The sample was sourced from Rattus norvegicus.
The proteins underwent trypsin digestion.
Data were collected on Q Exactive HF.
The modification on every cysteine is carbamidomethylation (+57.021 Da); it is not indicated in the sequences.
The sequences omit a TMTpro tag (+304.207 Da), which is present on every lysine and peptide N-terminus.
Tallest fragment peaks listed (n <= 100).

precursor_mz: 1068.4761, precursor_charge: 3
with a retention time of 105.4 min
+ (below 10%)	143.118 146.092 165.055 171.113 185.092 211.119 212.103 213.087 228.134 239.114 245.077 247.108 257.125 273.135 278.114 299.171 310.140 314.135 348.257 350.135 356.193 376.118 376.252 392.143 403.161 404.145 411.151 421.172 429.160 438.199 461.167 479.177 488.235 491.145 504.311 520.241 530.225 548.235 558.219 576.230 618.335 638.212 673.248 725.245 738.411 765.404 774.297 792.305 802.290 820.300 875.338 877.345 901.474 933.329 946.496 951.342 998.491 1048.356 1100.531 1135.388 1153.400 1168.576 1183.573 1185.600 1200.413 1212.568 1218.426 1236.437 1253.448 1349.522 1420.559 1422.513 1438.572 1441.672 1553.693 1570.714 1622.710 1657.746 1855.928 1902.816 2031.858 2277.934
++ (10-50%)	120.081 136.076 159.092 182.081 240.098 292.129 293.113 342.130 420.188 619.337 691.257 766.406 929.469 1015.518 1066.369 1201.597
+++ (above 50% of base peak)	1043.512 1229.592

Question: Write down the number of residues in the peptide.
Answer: 24 amino acid residues.

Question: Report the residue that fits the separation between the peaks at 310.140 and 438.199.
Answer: Measured gap 128.059 versus residue mass 128.059: a match to glutamine (Q).

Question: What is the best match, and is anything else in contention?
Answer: AQDFYNWPDESFDEMDSTLAVQQY (prob. 0.99)

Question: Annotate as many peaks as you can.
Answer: Imm-F 120.081, Imm-Y 136.076, int(AV-CO) 143.118, Imm-W 159.092, int(AV) 171.113, y1 182.081, int(PD-CO) 185.092, int(PD) 213.087, int(VQ) 228.134, int(DE) 245.077, int(QQ) 257.125, int(YN) 278.114, y2-H2O 292.129, y2-NH3 293.113, int(AVQ) 299.171, y2 310.140, int(PDE) 342.130, a1 348.257, int(SFD) 350.135, int(VQQ) 356.193, int(DEM) 376.118, b1 376.252, int(FDE) 392.143, y3-H2O 420.188, y3-NH3 421.172, int(PDES) 429.160, y3 438.199, int(DESF) 479.177, int(DEMD) 491.145, b2 504.311, y4-NH3 520.241, int(PDESF) 576.230, b3 619.337, int(PDESFD) 691.257, a4 738.411, b4 766.406, a5 901.474, b5 929.469, a6 1015.518, b6 1043.512, a7 1201.597, b7-NH3 1212.568, b7 1229.592, b9 1441.672, b10-NH3 1553.693, b10 1570.714, b11 1657.746, b13-NH3 1902.816, b14-NH3 2031.858, b16-NH3 2277.934